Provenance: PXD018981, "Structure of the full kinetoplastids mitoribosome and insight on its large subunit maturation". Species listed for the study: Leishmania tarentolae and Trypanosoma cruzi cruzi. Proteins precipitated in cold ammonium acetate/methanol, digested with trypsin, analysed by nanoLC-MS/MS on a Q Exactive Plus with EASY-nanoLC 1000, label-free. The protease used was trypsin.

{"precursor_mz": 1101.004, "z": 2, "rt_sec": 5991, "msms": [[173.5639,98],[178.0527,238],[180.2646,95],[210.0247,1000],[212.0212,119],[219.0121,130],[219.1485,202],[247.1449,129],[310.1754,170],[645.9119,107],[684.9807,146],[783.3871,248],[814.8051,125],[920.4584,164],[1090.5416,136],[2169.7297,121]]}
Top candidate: FVFENTEEDGIHGSEVTYK
Confidence: probable
PTMs: none
Molecular formula: C98H141N23O35
Theoretical neutral mass: 2199.9960 Da
Intensity explained: 32%
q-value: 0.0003
Observed mass: 2199.993 Da
Order taken from the database: F1-V2, F3-D9, G10-I11, G13-T17, Y18-K19
Annotation: y2 = 310.1754; y7 = 783.3871; y8 = 920.4584; y10 = 1090.5416; b2 = 247.1449; a2 = 219.1485